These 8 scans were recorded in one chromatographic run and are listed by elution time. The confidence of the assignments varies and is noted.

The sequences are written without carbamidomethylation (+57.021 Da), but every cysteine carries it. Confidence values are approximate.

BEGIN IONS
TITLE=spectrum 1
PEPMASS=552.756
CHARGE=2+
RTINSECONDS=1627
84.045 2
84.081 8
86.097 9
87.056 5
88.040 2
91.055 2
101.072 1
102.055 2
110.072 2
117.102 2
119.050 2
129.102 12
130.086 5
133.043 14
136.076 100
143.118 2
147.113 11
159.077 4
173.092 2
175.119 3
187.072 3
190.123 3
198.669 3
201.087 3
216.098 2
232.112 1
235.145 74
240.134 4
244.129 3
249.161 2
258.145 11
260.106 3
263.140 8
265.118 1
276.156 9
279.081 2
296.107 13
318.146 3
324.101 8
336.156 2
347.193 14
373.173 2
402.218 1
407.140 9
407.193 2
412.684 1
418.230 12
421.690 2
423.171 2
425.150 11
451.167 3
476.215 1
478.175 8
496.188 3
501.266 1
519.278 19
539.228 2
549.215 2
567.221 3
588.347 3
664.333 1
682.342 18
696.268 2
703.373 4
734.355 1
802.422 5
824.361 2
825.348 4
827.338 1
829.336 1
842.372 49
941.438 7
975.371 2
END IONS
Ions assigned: [(136.076, "immonium Y"), (235.145, "a2"), (842.372, "y7"), (519.278, "y5"), (682.342, "y6"), (133.043, "immonium C(cam)"), (347.193, "y3"), (296.107, "int(CY-CO)"), (129.102, "y1-H2O"), (418.230, "y4"), (147.113, "y1"), (425.150, "int(CYT)"), (258.145, "y2-H2O"), (407.140, "int(CYT-H2O)"), (276.156, "y2"), (263.140, "b2"), (84.081, "immonium K-NH3"), (324.101, "int(CY)"), (941.438, "y8"), (130.086, "y1-NH3"), (825.348, "y7-NH3"), (260.106, "int(VC)"), (244.129, "int(TAA)"), (496.188, "int(CYTA)"), (201.087, "int(AE)"), (318.146, "int(YTA-H2O)"), (824.361, "y7-H2O"), (373.173, "int(TAAE)"), (173.092, "int(TA)"), (423.171, "b3"), (102.055, "immonium E"), (421.690, "y7++"), (336.156, "int(YTA)"), (407.193, "int(YTAA)"), (84.045, "immonium E-H2O"), (501.266, "y5-H2O"), (664.333, "y6-H2O"), (265.118, "int(YT)"), (232.112, "int(VC-CO)"), (412.684, "y7-H2O++")]
Call: YVCYTAAEK 99%
Bond coverage: 8 of 8; Neutral mass: 1103.497 Da; Order taken from the database: none

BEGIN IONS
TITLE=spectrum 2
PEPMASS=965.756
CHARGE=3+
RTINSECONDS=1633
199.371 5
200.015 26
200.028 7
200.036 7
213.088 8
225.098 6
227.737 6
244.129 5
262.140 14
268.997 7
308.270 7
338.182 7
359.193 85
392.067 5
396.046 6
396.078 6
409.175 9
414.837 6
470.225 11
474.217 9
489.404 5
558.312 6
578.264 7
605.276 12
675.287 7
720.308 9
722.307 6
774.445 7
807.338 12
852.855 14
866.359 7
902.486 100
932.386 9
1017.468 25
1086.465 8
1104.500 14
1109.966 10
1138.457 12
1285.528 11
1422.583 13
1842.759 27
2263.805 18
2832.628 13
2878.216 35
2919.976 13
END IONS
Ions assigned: [(359.193, "y3"), (1017.468, "y10"), (1104.500, "y11"), (262.140, "y2"), (1422.583, "b13-NH3"), (1138.457, "b11-NH3"), (605.276, "b6-H2O"), (807.338, "b8-NH3"), (1285.528, "b12-NH3"), (470.225, "y4-NH3"), (720.308, "b13++"), (244.129, "y4++")]
Call: QGTAQHNSMEAFHSHGASPMGASSQPDK 60%; or other 40%
Neutral mass: 2894.246 Da

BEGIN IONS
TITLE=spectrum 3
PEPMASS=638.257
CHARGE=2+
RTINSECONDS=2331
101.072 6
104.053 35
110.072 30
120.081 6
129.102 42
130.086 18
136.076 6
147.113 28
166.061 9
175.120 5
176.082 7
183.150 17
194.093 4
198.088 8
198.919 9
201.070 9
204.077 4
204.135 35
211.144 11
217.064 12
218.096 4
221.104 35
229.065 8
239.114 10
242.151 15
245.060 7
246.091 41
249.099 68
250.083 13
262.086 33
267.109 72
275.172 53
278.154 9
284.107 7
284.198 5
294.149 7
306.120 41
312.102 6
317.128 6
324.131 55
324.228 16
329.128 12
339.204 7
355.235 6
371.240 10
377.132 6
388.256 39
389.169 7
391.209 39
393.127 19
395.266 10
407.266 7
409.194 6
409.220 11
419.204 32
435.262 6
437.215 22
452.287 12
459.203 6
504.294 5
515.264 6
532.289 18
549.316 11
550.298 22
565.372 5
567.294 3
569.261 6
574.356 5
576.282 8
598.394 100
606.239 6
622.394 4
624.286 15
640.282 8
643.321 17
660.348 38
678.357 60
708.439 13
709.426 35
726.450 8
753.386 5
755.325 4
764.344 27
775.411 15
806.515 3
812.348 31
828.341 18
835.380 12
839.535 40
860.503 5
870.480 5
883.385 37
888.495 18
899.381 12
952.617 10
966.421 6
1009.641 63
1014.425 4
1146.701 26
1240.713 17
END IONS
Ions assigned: [(129.102, "y1-H2O"), (883.385, "y9"), (104.053, "immonium M"), (262.086, "b2"), (812.348, "y8"), (147.113, "y1"), (393.127, "b3"), (130.086, "y1-NH3"), (624.286, "y6"), (329.128, "b3-CH4SO"), (278.154, "y2"), (198.088, "b2-CH4SO"), (245.060, "b2-NH3"), (409.194, "y3"), (755.325, "y7"), (1014.425, "y10")]
Call: M[Oxidation]NMAGMGSAMMK 55%; or MNM[Oxidation]AGMGSAMMK 35%
Neutral mass: 1274.499 Da
Looks chimeric with: EHGIIQPIIAGK, charge 2, m/z 638.38; its peaks: y2 204.135, b2 267.109, y3 275.172, b3 324.131, y4 388.256, b4 437.215, b5 550.298, y6 598.394, b6 678.357, y7 726.450, b7 775.411, y8 839.535, b8 888.495, y9 952.617, y10 1009.641, y11 1146.701

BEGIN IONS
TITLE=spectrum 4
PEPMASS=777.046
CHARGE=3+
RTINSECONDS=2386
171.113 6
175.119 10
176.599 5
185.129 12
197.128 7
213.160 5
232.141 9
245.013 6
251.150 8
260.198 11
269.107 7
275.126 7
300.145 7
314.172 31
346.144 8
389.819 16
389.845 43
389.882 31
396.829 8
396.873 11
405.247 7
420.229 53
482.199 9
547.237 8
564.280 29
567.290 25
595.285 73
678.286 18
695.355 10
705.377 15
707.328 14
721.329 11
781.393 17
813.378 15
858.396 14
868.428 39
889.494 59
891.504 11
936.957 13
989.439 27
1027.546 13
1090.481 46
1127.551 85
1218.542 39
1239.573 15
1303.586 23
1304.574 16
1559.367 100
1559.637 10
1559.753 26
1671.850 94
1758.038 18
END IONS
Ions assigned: [(595.285, "b6"), (889.494, "y7"), (420.229, "y3"), (567.290, "a6"), (1303.586, "b12"), (705.377, "y5"), (1239.573, "b12-CH4SO"), (260.198, "y2"), (695.355, "y11++"), (346.144, "int(PM[Oxidation]T)"), (171.113, "b2")]
Call: IGSAEHPM[Oxidation]TPEHHIAWVCLK 90%
Bond coverage: 8 of 19; Neutral mass: 2328.116 Da; Order taken from the database: I1-G2, S3-H6, P7-T9, P10-H12, I14-A15, W16-V17, L19-K20

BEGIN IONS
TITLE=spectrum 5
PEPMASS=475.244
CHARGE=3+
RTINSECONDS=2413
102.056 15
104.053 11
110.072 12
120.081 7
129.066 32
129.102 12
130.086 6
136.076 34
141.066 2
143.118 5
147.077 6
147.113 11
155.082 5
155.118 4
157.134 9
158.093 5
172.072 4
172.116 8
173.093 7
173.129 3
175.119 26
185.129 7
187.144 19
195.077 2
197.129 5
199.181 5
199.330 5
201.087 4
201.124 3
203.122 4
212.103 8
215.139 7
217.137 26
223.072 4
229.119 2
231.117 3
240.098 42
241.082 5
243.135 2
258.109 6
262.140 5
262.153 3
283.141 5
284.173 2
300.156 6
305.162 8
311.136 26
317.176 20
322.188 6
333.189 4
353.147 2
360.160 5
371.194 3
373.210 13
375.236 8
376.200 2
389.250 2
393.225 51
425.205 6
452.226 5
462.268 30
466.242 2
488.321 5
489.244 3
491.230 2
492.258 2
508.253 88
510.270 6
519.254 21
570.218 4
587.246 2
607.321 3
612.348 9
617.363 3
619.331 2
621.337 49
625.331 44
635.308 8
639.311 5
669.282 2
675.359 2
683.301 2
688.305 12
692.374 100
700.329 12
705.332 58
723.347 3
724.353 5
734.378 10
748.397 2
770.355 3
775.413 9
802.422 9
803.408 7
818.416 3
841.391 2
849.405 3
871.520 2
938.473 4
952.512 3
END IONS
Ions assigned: [(625.331, "y5"), (136.076, "immonium Y"), (462.268, "y4"), (175.119, "y1"), (700.329, "b7"), (375.236, "y3"), (158.093, "y1-NH3"), (570.218, "b6-NH3"), (172.072, "b2"), (262.153, "y2"), (952.512, "y8"), (607.321, "y5-H2O"), (683.301, "b7-NH3"), (587.246, "b6")]
Call: GNDGKDLVYSLSR 99%
Bond coverage: 9 of 12; Neutral mass: 1422.710 Da; Order taken from the database: G1-N2, D3-K5
Looks chimeric with: MIWGETGR, charge 2, m/z 475.23; its peaks: y3 333.189, y5 519.254, y6 705.332, y7 818.416

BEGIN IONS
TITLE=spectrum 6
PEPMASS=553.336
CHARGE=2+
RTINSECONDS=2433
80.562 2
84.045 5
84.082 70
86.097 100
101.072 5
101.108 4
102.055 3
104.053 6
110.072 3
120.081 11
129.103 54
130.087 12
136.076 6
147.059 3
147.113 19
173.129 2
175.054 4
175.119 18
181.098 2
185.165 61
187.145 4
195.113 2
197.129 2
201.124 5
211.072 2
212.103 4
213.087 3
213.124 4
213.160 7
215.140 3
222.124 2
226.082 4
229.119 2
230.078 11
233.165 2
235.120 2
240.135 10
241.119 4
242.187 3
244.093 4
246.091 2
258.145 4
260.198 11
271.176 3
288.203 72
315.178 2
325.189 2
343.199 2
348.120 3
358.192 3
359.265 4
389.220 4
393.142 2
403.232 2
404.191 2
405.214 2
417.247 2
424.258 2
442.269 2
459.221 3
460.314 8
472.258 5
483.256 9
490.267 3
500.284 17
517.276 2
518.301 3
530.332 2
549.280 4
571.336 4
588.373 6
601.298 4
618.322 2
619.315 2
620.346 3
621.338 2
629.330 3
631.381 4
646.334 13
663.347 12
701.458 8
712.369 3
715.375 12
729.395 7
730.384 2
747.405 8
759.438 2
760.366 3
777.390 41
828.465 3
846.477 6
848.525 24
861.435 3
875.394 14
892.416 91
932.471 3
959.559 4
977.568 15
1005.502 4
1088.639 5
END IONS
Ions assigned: [(86.097, "immonium L/I"), (84.082, "immonium K-NH3"), (129.103, "y1-H2O"), (848.525, "y7"), (147.113, "y1"), (500.284, "b4-H2O"), (977.568, "y8"), (130.087, "y1-NH3"), (260.198, "y2"), (120.081, "immonium F"), (240.135, "b2-H2O"), (701.458, "y6"), (747.405, "b6"), (460.314, "y4"), (729.395, "b6-H2O"), (846.477, "b7"), (588.373, "y5"), (84.045, "immonium E-H2O"), (101.072, "immonium Q"), (241.119, "b2-NH3"), (359.265, "y3"), (959.559, "b8"), (389.220, "int(FLQ)"), (101.108, "a1"), (258.145, "b2"), (102.055, "immonium E"), (518.301, "b4"), (629.330, "b5-NH3"), (828.465, "b7-H2O"), (490.267, "int(FLQT)"), (242.187, "y2-H2O"), (730.384, "b6-NH3"), (325.189, "int(LQT-H2O)"), (343.199, "int(LQT)"), (405.214, "b3"), (442.269, "int(LQTV)")]
Call: KEFLQTVLK 99%
Bond coverage: 8 of 8; Neutral mass: 1104.657 Da; Order taken from the database: none
Looks chimeric with: QDFPTINDR, charge 2, m/z 553.27; its peaks: y1 175.119, b2 244.093, y3 404.191, y4 517.276, y5 618.322, y6 715.375

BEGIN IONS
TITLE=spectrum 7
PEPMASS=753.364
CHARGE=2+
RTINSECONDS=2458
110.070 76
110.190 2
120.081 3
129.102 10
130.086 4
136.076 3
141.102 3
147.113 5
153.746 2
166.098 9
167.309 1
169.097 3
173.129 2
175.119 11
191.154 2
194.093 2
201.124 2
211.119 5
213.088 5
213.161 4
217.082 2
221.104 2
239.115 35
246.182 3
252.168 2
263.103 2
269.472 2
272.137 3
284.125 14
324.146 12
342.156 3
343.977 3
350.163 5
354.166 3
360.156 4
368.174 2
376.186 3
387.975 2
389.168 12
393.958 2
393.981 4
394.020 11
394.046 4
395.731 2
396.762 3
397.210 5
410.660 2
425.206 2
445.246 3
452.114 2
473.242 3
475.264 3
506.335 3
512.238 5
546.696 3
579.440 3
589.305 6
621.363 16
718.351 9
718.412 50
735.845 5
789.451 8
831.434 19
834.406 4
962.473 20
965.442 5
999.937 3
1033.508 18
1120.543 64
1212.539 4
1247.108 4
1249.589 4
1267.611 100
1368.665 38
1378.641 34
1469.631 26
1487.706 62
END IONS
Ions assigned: [(1267.611, "y11"), (110.070, "immonium H"), (1120.543, "y10"), (1368.665, "y12"), (239.115, "b2"), (962.473, "y8"), (831.434, "y7"), (1033.508, "y9"), (175.119, "y1"), (718.351, "y6"), (589.305, "y5"), (211.119, "a2"), (272.137, "y2-NH3"), (120.081, "immonium F"), (475.264, "y4"), (368.174, "b3-H2O"), (221.104, "b2-H2O")]
Call: HTFSAMLENSVNR 99%
Bond coverage: 10 of 12; Neutral mass: 1504.713 Da; Order taken from the database: S10-N12

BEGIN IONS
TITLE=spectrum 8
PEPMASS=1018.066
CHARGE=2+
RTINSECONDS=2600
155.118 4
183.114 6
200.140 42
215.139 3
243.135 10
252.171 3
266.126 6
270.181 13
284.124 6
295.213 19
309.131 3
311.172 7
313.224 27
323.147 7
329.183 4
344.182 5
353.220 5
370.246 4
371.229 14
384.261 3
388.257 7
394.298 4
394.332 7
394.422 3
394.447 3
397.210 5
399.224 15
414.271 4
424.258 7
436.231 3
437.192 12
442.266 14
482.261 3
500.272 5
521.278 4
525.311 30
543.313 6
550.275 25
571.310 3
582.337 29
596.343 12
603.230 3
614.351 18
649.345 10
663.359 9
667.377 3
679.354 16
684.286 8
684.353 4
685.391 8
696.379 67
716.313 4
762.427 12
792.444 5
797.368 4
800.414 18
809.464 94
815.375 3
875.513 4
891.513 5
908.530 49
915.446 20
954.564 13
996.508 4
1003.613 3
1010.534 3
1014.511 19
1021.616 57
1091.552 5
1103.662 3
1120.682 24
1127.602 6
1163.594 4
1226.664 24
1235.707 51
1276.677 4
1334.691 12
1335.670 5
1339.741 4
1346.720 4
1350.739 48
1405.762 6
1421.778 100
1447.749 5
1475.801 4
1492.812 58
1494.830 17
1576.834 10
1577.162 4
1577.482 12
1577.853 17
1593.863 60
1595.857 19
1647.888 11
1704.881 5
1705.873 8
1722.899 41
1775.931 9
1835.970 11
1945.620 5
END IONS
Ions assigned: [(1421.778, "y13"), (809.464, "y7"), (696.379, "y6"), (1593.863, "y15"), (1492.812, "y14"), (1021.616, "y9"), (1235.707, "y11"), (908.530, "y8"), (1350.739, "y12"), (200.140, "b2"), (1722.899, "y16"), (525.311, "y4"), (582.337, "y5"), (313.224, "b3"), (1120.682, "y10"), (1226.664, "b12"), (915.446, "b9"), (295.213, "b3-H2O"), (1014.511, "b10"), (614.351, "b6"), (800.414, "b8"), (679.354, "y6-NH3"), (371.229, "y3-NH3"), (442.266, "b4"), (596.343, "b6-H2O"), (437.192, "int(NGHQ)"), (1576.834, "y15-NH3"), (243.135, "int(IE)"), (1775.931, "b17"), (685.391, "b7"), (1705.873, "y16-NH3"), (424.258, "b4-H2O"), (388.257, "y3"), (323.147, "int(GHQ)"), (266.126, "int(HQ)"), (183.114, "b2-NH3"), (543.313, "b5"), (1127.602, "b11"), (891.513, "y8-NH3"), (1704.881, "y16-H2O"), (344.182, "int(IET)"), (792.444, "y7-NH3"), (996.508, "b10-H2O"), (370.246, "y3-H2O"), (1339.741, "b13"), (414.271, "a4"), (1103.662, "y10-NH3"), (215.139, "int(IE-CO)"), (667.377, "b7-H2O"), (309.131, "int(NGH)"), (436.231, "int(GHQI)")]
Call: AKIETAADDVLVINGHQIK 99%
Bond coverage: 16 of 18; Neutral mass: 2034.117 Da; Order taken from the database: A1-K2, I18-K19

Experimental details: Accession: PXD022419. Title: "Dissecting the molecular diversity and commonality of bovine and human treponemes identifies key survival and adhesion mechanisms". Recorded for this sample: organism: Treponema phagedenis; material: cell pellet. The proteins underwent trypsin digestion. For these measurements the instrument was Q Exactive.